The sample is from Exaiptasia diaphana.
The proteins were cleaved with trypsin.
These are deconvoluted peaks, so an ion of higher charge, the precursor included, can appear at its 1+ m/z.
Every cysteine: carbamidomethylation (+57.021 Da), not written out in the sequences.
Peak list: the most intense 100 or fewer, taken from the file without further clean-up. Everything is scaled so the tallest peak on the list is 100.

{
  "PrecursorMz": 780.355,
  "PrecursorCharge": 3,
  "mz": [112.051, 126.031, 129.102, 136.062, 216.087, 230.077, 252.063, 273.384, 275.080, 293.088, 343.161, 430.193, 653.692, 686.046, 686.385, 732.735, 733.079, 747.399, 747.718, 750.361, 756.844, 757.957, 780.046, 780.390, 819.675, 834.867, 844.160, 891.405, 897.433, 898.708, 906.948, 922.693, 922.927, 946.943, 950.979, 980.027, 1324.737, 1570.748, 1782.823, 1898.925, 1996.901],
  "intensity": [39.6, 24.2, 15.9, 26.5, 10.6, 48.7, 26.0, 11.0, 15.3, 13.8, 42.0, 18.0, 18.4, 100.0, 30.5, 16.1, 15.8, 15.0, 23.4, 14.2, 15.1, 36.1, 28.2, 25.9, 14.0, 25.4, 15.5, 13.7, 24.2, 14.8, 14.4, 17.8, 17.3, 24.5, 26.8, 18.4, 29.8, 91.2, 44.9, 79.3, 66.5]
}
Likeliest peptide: NDLSQIANNS(+79.97)DDEERNALLK
Reliability: 90%
Alternatives: nothing close
PTMs: phosphorylation on S10
Chemical formula: C91H152N29O41P
Intensity explained: 36%
Backbone bonds with an ion: 5 of 19
From protein: TAFII55 protein conserved region domain-containing protein (A0A913XBK3)
Location: 205-224
Taxon: Exaiptasia diaphana
Observed mass: 2338.043 Da
Order not fixed by the main ion series: N1-D2, A7-K20
What each peak is: 129.102 is y(1)-H2O, 230.077 is b(2), 343.161 is b(3), 430.193 is b(4), 750.361 is y(13)-H3PO4^2, 834.867 is y(14)^2, 891.405 is y(15)^2, 1570.748 is y(14)-H3PO4, 1898.925 is y(17)-H3PO4, 1996.901 is y(17)